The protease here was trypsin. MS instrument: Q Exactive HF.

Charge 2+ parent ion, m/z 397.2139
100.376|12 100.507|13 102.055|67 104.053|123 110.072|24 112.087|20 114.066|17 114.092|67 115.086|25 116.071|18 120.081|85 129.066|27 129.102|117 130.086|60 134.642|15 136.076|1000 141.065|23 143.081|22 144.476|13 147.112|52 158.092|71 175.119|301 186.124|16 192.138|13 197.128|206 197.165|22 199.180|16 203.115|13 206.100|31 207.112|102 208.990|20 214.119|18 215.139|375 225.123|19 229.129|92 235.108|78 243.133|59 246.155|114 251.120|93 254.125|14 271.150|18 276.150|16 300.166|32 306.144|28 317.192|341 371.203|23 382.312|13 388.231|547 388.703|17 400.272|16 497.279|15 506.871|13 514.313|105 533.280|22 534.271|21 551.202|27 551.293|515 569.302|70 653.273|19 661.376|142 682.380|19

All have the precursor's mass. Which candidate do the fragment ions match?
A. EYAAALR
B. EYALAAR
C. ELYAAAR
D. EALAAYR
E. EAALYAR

Answer: C (ELYAAAR). Matched b and y ions per candidate: 1 for A, 3 for B, 7 for C, 1 for D and 2 for E.

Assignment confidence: 99%
Fragment assignments:
mz,ion
175.119,y1+ +R
246.155,y2+ +A
317.192,y3+ +A
388.231,y4+ +A
551.293,y5+ +Y
276.150,y5++
243.133,b2+ +EL
158.092,y1-NH3+
229.129,y2-NH3+
300.166,y3-NH3+
371.203,y4-NH3+
534.271,y5-NH3+
225.123,b2-H2O+
102.055,a1+
215.139,a2+
388.703,parent-NH3++
115.086,AA-CO internal
143.081,AA internal
207.112,YA-CO internal
214.119,AAA internal
235.108,YA internal
306.144,YAA internal
112.087,immonium R-NH3
136.076,immonium Y